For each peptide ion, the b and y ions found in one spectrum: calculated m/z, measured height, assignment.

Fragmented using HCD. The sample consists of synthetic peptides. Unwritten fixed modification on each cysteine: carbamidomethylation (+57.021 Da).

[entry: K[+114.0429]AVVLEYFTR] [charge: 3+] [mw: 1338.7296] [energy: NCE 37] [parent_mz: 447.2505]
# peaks
- 175.119 (0.45) y1
- 276.167 (0.35) y2
- 293.653 (0.04) y4(2+)
- 314.182 (0.21) b2
- 413.251 (0.69) b3
- 423.235 (0.77) y3
- 512.319 (0.53) b4
- 586.298 (1.00) y4
- 625.403 (0.14) b5
- 715.341 (0.53) y5
- 754.446 (0.05) b6
- 828.425 (0.33) y6
//

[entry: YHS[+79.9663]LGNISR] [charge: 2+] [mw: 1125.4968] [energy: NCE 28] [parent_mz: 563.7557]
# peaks
- 175.119 (0.07) y1
- 262.151 (0.10) y2
- 301.130 (1.00) b2
- 375.235 (0.04) y3
- 468.128 (0.08) b3
- 482.224 (0.86) y8(2+)
- 489.278 (0.03) y4
- 638.233 (0.01) b5
- 659.383 (0.30) y6
- 752.276 (0.03) b6
- 826.382 (0.65) y7
- 865.360 (0.02) b7
- 963.441 (0.01) y8
//

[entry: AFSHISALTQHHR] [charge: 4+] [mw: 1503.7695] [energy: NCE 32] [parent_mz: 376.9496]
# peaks
- 156.593 (0.02) y2(2+)
- 175.119 (0.81) y1
- 219.113 (0.08) b2
- 225.122 (0.26) y3(2+)
- 306.145 (0.02) b3
- 312.178 (0.87) y2
- 339.675 (0.26) y5(2+)
- 396.217 (0.29) y6(2+)
- 400.551 (0.31) y10(3+)
- 429.562 (0.21) y11(3+)
- 431.736 (0.18) y7(2+)
- 443.204 (0.07) b4
- 449.237 (1.00) y3
- 475.252 (0.64) y8(2+)
- 531.794 (0.31) y9(2+)
- 577.295 (0.59) y4
- 600.323 (0.03) y10(2+)
- 643.320 (0.16) b6
- 678.343 (0.79) y5
- 791.427 (0.29) y6
- 862.464 (0.19) y7
- 949.496 (0.41) y8
- 1062.580 (0.03) y9
//

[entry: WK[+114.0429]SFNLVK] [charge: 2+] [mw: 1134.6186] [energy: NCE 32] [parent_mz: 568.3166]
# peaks
- 147.113 (0.37) y1
- 246.181 (0.21) y2
- 359.265 (0.07) y3
- 389.188 (0.05) b5(2+)
- 429.224 (0.11) b2
- 445.730 (0.02) b6(2+)
- 473.308 (0.07) y4
- 475.277 (0.05) y7(2+)
- 516.257 (0.05) b3
- 620.377 (0.10) y5
- 663.325 (0.02) b4
- 707.409 (1.00) y6
- 777.368 (0.19) b5
- 890.452 (0.21) b6
- 949.547 (0.27) y7
- 989.520 (0.05) b7
//

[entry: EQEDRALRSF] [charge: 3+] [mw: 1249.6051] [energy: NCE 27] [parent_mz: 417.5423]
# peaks
- 166.086 (0.20) y1
- 253.118 (0.04) y2
- 375.224 (0.24) y6(2+)
- 409.219 (0.14) y3
- 432.738 (0.61) y7(2+)
- 497.259 (1.00) y8(2+)
- 522.303 (0.12) y4
- 543.270 (0.01) b9(2+)
- 561.289 (0.16) y9(2+)
- 593.341 (0.08) y5
//

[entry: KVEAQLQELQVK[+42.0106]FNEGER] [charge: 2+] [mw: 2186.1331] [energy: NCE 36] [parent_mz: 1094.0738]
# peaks
- 175.119 (0.56) y1
- 228.171 (0.08) b2
- 357.213 (0.10) b3
- 361.183 (0.69) y3
- 428.250 (0.09) b4
- 490.226 (0.11) y4
- 556.309 (0.12) b5
- 604.269 (0.53) y5
- 669.393 (0.27) b6
- 751.337 (0.79) y6
- 797.452 (0.08) b7
- 921.442 (0.94) y7
- 926.494 (0.08) b8
- 1020.511 (0.86) y8
- 1148.569 (0.80) y9
- 1261.654 (1.00) y10
- 1390.696 (0.78) y11
- 1518.755 (0.67) y12
- 1631.839 (0.50) y13
//

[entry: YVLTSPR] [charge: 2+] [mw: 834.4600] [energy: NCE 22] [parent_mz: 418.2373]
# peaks
- 263.139 (0.35) b2
- 287.171 (0.04) y5(2+)
- 359.204 (0.06) y3
- 376.223 (0.03) b3
- 460.251 (0.22) y4
- 573.336 (1.00) y5
- 672.404 (0.07) y6
//

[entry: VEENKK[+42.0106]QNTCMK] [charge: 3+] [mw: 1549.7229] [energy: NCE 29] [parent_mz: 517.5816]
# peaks
- 147.113 (0.08) y1
- 229.118 (0.37) b2
- 278.153 (0.06) y2
- 358.161 (0.02) b3
- 438.184 (0.08) y3
- 476.223 (0.02) y7(2+)
- 539.232 (0.08) y4
- 540.270 (0.12) y8(2+)
- 597.292 (0.29) y9(2+)
- 661.813 (0.87) y10(2+)
- 726.334 (1.00) y11(2+)
- 781.333 (0.15) y6
- 951.439 (0.16) y7
- 1079.534 (0.03) y8
//

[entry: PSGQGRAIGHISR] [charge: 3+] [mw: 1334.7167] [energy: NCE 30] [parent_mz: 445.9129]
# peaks
- 175.119 (0.04) y1
- 185.092 (0.03) b2
- 256.651 (0.02) y4(2+)
- 262.151 (0.02) y2
- 375.235 (0.02) y3
- 481.252 (0.02) b10(2+)
- 483.783 (0.03) y9(2+)
- 547.812 (0.03) y10(2+)
- 569.315 (0.04) y5
- 576.323 (0.35) y11(2+)
- 619.839 (1.00) y12(2+)
- 753.437 (0.02) y7
- 824.437 (0.01) b9
//

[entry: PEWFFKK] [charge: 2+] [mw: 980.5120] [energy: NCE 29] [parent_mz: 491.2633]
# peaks
- 147.113 (0.49) y1
- 227.103 (0.81) b2
- 275.208 (0.23) y2
- 413.182 (0.28) b3
- 422.276 (0.22) y3
- 560.250 (0.22) b4
- 569.345 (0.25) y4
- 707.319 (0.08) b5
- 755.424 (1.00) y5
- 835.414 (0.07) b6
- 884.466 (0.61) y6
//